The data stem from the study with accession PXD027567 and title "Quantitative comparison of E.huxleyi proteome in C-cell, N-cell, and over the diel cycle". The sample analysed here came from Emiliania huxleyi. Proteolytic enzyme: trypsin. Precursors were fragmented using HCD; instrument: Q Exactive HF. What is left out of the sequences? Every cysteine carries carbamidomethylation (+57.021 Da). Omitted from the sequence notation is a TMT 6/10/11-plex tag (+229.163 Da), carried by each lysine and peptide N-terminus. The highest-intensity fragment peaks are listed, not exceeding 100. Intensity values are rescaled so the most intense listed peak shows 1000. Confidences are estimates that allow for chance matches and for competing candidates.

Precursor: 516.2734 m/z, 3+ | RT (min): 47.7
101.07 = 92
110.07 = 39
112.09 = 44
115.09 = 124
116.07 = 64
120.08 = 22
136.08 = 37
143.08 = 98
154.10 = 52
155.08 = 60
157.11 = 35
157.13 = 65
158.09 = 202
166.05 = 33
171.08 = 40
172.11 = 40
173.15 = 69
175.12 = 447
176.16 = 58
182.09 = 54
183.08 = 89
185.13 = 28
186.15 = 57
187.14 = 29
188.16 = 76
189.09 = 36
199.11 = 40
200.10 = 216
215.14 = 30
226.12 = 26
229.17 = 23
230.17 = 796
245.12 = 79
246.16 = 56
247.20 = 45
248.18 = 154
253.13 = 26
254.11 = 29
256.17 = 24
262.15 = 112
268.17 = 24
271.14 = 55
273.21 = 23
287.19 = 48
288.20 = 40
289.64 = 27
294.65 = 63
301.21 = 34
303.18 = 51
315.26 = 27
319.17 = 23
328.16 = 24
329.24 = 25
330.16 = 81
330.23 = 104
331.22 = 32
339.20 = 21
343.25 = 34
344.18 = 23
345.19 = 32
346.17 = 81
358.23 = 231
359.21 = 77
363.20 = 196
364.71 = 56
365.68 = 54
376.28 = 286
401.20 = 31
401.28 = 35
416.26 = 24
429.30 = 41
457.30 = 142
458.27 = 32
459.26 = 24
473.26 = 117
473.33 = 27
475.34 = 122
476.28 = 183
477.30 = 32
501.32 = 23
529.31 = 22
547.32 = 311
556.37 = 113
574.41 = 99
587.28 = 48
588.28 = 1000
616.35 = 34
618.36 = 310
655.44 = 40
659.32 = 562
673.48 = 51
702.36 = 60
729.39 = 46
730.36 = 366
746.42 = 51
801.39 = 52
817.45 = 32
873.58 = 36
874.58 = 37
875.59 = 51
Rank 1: ENDAAAQAALTSR
Estimated confidence: very high
Modifications: only the fixed ones | Formula: C60[13C]4H108N19[15N]O24 | Calculated monoisotopic mass: 1545.7950 Da | Error: +2.2 ppm | Bonds covered: 12 of 12 | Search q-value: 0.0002 | Protein match: fructose-bisphosphate aldolase (EHUX00137_LOCUS43421, A0A6T0BKL7) | Position in protein: 332-344 | Species: Emiliania huxleyi | Order taken from the database: none
Fragment assignments: y1 = 175.12, y2 = 262.15, y3 = 363.20, y4 = 476.28, y5 = 547.32, y6 = 618.36, y7 = 746.42, y8 = 817.45, b1 = 359.21, b2 = 473.26, b3 = 588.28, b4 = 659.32, b5 = 730.36, b6 = 801.39, y1-H2O = 157.11, y1-NH3 = 158.09, y2-NH3 = 245.12, y3-H2O = 345.19, y3-NH3 = 346.17, y4-H2O = 458.27, y4-NH3 = 459.26, y5-H2O = 529.31, y7-NH3 = 729.39, y7-H2O(2+) = 364.71, a1 = 331.22, a5 = 702.36, internal-AA-CO = 115.09, internal-AA = 143.08, internal-AL-CO = 157.13, internal-TS-H2O = 171.08, internal-AQ-CO = 172.11, internal-AL = 185.13, internal-LT-CO = 187.14, internal-TS = 189.09, internal-AQ = 200.10, internal-LT = 215.14, internal-AAL = 256.17, internal-AAQ = 271.14, imm. Q = 101.07, imm. R-NH3 = 112.09, cleaved tag = 230.17